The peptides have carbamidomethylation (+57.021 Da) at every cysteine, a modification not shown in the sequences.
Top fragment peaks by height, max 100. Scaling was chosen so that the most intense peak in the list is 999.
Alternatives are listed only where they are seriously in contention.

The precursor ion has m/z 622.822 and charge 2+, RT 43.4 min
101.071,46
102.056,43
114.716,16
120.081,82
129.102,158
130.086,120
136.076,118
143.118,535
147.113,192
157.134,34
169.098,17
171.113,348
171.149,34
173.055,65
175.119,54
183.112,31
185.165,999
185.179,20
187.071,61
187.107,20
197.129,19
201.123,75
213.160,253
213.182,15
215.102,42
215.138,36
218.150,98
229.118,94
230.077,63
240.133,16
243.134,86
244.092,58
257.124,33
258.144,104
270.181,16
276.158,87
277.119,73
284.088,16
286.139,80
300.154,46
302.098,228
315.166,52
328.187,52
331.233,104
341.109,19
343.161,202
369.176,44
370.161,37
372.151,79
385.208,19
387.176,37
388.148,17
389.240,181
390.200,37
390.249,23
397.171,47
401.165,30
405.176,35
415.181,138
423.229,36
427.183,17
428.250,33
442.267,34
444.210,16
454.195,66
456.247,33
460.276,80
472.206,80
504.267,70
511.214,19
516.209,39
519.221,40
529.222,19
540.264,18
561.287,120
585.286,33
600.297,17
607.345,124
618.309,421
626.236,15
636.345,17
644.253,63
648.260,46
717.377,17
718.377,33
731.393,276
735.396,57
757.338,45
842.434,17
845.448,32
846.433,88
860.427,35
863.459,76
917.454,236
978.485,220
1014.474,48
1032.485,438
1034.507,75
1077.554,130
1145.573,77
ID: VLDGELGGDLEK
How sure: firm, 99%
Modified residues: none; Monoisotopic mass: 1243.6296 Da; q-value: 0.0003; Protein match: Annexin (PHATR_44109, B5Y5D4); Organism: Phaeodactylum tricornutum; Neutral mass: 1243.629 Da; Order not fixed by the main ion series: none
Marked peaks: 147.113 is y1+, 276.158 is y2+, 389.240 is y3+, 504.267 is y4+, 561.287 is y5+, 618.309 is y6+, 731.393 is y7+, 917.454 is y9+, 1032.485 is y10+, 1145.573 is y11+, 213.160 is b2+, 328.187 is b3+, 385.208 is b4+, 129.102 is y1-H2O+, 130.086 is y1-NH3+, 258.144 is y2-H2O+, 600.297 is y6-H2O+, 1014.474 is y10-H2O+, 185.165 is a2+, 143.118 is LG-CO internal, 171.113 is LG internal, 173.055 is DG internal, 187.071 is GE internal, 201.123 is LD-CO internal, 215.138 is EL-CO internal, 229.118 is LD internal, 230.077 is GGD internal, 243.134 is EL internal, 284.088 is DGE-H2O internal, 286.139 is LDG internal, 300.154 is GEL internal, 302.098 is DGE internal, 343.161 is LGGD internal, 415.181 is LDGE internal, 102.056 is Imm-E

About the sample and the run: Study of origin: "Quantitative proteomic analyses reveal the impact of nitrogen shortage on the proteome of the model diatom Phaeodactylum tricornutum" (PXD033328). The sample was obtained from Phaeodactylum tricornutum. Experimental condition: strain: Pt1 CCMP2561; material: cells; time: 7 days. The sample was digested using trypsin. Instrument: Q Exactive HF, HCD.